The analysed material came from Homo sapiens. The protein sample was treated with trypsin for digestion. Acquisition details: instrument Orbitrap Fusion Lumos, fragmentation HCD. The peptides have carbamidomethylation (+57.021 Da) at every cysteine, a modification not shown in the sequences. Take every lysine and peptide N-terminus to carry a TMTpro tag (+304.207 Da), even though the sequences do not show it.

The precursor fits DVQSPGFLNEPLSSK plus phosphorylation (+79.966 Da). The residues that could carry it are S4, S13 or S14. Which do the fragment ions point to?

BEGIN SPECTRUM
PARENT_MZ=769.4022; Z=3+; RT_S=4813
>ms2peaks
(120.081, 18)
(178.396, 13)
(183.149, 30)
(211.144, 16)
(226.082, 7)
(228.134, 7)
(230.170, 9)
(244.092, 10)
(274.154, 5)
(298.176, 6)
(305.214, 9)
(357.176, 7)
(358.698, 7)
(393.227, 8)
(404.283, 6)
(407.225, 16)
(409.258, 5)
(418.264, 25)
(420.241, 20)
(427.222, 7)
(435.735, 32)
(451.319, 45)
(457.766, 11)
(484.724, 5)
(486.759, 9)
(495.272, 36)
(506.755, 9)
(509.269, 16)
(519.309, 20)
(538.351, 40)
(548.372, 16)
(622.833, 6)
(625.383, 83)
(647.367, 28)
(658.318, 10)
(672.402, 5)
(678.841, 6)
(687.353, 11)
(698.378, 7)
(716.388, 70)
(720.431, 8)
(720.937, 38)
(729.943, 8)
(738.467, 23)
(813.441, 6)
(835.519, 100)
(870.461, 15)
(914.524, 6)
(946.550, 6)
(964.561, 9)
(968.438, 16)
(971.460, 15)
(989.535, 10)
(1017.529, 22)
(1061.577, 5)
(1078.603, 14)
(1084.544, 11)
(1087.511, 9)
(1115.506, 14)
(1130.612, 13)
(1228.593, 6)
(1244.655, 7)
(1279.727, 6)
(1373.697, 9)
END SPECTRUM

The peptide is DVQS[Phospho]PGFLNEPLSSK; the site is S4. A fit to y5++ at 418.264, y3 at 625.383 and y5 at 835.519 is obtained with S4 and not with S13. There is a fit between y2 at 538.351, y3 at 625.383 and y5 at 835.519 and S4, and none between y2 at 538.351, y3 at 625.383 and y5 at 835.519 and S14.

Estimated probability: 0.99
Fragment ions: y1 +K (451.319); y2 +S (538.351); y3 +S (625.383); y4 +L (738.467); y5 +P (835.519); y5++ (418.264); y6 +E (964.561); y7 +N (1078.603); b1 +D (420.241); b2 +V (519.309); b3 +Q (647.367); b6 +S[Phospho]PG (968.438); b7 +F (1115.506); b8 +L (1228.593); y5-H2O++ (409.258); y6-H2O (946.550); y7-NH3 (1061.577); b4-H3PO4 (716.388); b5-H3PO4 (813.441); b6-H3PO4 (870.461); b7-H3PO4 (1017.529); b8-H3PO4 (1130.612); b9-H3PO4 (1244.655); b10-H3PO4 (1373.697); a7 (1087.511); int(PL-CO) (183.149); int(PL) (211.144); int(NE-H2O) (226.082); int(VQ) (228.134); int(NE) (244.092); int(PLS) (298.176); int(LNE) (357.176); int(PGFLNE) (658.318); imm. F (120.081); intact tag (305.214)